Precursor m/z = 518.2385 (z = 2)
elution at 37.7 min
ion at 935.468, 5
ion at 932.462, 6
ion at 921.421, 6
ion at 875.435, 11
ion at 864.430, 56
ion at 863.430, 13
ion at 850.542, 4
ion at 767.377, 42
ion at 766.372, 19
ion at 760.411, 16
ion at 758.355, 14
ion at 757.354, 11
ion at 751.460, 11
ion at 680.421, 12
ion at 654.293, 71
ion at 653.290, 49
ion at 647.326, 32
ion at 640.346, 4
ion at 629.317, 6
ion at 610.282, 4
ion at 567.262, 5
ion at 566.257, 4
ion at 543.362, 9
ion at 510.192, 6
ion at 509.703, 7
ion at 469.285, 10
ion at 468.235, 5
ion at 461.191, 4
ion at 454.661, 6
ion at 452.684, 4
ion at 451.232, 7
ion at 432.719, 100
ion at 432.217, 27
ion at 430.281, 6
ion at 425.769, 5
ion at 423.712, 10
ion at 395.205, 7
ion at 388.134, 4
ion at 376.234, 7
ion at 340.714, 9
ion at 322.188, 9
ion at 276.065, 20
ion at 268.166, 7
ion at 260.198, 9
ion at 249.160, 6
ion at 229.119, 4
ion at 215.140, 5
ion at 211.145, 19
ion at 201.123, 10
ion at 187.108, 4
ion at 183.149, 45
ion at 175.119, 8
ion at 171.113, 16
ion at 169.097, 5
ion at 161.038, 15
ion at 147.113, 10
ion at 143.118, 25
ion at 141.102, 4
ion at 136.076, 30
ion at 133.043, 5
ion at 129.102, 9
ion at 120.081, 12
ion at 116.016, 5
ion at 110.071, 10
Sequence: CGDLEEELK - good, 90%
Molecular formula: C42H70N10O18S | Calculated mass: 1034.4590 Da | Explained intensity: 15% | Observed mass: 1034.462 Da | Order not fixed by the main ion series: none
Peak labels:
129.102 → y1-H2O+
133.043 → a2+
147.113 → y1+
161.038 → b2+
260.198 → y2+
276.065 → b3+
629.317 → y5-H2O+
647.326 → y5+
760.411 → y6+
875.435 → y7+
932.462 → y8+

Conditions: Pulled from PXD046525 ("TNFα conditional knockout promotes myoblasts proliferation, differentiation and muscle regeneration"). The sample was prepared from Mus musculus. The sample: material: primary myoblasts; genotype: floxed control (Tnf flox); time: 2 days differentiation; extract: nuclear protein fraction. The protein sample was treated with trypsin for digestion. Instrument = Orbitrap Exploris 480; fragmentation = HCD.